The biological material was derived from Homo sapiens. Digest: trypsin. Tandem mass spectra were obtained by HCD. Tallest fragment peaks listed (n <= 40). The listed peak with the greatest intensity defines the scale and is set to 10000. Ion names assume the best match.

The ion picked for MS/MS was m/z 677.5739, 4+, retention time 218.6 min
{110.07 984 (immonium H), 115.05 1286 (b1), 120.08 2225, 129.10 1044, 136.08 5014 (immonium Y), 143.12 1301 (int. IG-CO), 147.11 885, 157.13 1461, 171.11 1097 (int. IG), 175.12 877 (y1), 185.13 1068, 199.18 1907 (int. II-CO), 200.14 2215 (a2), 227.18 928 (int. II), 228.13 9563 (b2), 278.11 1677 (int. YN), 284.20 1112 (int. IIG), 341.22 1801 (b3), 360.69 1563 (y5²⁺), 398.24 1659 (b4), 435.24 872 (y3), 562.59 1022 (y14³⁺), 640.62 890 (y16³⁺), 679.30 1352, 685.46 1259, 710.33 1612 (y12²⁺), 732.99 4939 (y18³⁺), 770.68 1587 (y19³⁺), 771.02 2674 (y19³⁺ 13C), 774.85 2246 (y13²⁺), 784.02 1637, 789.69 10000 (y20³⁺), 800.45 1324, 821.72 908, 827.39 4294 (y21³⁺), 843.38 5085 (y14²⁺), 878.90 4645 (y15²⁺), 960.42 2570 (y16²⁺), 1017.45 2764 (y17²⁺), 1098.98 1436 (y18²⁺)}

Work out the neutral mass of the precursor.
M = (m/z − 1.00728) × 4 = 2706.266 Da.

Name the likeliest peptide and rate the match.
[+43.0058]-AIIGLYNYAHEMTHGASDREYPR, 99%

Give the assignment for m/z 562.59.
mz=562.59; ion=y14³⁺; description=the last 14 residues (HEMTHGASDREYPR), charge 3+

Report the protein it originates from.
Nck-associated protein 1 (NCKAP1, Q9Y2A7), residues 155 to 177.

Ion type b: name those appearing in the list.
b1, b2, b3 and b4.

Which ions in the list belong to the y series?
y1, y3, y5, y12, y13, y14, y15, y16, y17, y18, y19, y20 and y21.